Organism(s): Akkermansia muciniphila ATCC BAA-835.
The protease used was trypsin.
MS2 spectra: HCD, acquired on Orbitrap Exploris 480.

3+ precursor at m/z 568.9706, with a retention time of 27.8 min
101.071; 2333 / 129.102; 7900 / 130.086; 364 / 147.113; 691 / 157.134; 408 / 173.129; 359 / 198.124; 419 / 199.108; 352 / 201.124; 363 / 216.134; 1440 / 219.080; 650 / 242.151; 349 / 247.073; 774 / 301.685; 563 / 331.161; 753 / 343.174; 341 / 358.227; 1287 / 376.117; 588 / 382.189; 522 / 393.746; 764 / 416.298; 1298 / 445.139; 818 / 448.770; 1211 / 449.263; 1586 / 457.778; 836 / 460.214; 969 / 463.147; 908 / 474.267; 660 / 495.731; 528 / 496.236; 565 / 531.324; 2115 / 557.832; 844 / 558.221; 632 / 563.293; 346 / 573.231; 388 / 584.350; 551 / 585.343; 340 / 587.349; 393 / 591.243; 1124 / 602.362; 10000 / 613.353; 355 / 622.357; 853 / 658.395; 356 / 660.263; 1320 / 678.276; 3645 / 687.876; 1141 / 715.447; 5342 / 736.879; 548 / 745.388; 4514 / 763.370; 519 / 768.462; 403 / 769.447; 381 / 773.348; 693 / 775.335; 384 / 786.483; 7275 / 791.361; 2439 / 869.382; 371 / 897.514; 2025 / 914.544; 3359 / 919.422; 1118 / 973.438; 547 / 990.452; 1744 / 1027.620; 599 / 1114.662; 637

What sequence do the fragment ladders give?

A neutral mass of 1703.890 Da follows from the precursor at m/z 568.9706 with charge 3+.

The y-ion series, read from the C-terminus, with a start of 19.018 (water plus a proton):
y1 147.113: +128.095 = K
y3 416.298: +269.185 = possibly L/I + R
y4 531.324: +115.026 = D
y5 602.362: +71.038 = A
y6 715.447: +113.085 = L/I
y7 786.483: +71.036 = A
y8 914.544: +128.061 = Q
y9 1027.620: +113.076 = L/I
y10 1114.662: +87.042 = S
MH+ - last y ion: 590.24 = a gap (residues unknown)

b series (read from the N-terminus; start 1.007, a proton):
b2 216.134: +215.127 = possibly K + S
b3 331.161: +115.027 = D
b5 591.243: +260.082 = possibly E + M
b6 678.276: +87.033 = S
b7 791.361: +113.085 = L/I
b8 919.422: +128.061 = Q
b9 990.452: +71.030 = A

These singly charged ions give only part of the sequence: [gap 215.127]D[gap 260.082]SLQALAD[gap 269.185]K. Each L may be isoleucine.

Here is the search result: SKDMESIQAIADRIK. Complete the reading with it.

SK accounts for the 215.127 gap (calc. 215.127).
ME accounts for the 260.082 gap (calc. 260.083).
RI accounts for the 269.185 gap (calc. 269.185).
Calculated mass 1703.888 Da; observed 1703.890 Da.

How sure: almost certain
Interpreted peaks:
- y1, 147.113
- y3, 416.298
- y4, 531.324
- y5, 602.362
- y5(2+), 301.685
- y6, 715.447
- y6(2+), 358.227
- y7, 786.483
- y7(2+), 393.746
- y8, 914.544
- y8(2+), 457.778
- y9, 1027.620
- y10, 1114.662
- y10(2+), 557.832
- y11(2+), 622.357
- y12(2+), 687.876
- y13(2+), 745.388
- b2, 216.134
- b3, 331.161
- b5, 591.243
- b6, 678.276
- b7, 791.361
- b8, 919.422
- b8(2+), 460.214
- b9, 990.452
- b9(2+), 495.731
- y1-H2O, 129.102
- y1-NH3, 130.086
- y5-H2O, 584.350
- y8-NH3, 897.514
- y8-H2O(2+), 448.770
- y8-NH3(2+), 449.263
- y11-H2O(2+), 613.353
- y13-NH3(2+), 736.879
- b2-H2O, 198.124
- b2-NH3, 199.108
- b5-H2O, 573.231
- b6-H2O, 660.263
- b7-H2O, 773.348
- b9-NH3, 973.438
- a7, 763.370
- prec-NH3(3+), 563.293
- internal SI-CO, 173.129
- internal SI, 201.124
- internal DM-CO, 219.080
- internal IQ, 242.151
- internal DM, 247.073
- internal ADR, 343.174
- internal DME, 376.117
- internal DMES, 463.147
- imm(Q), 101.071
- b9(2+) iso1, 496.236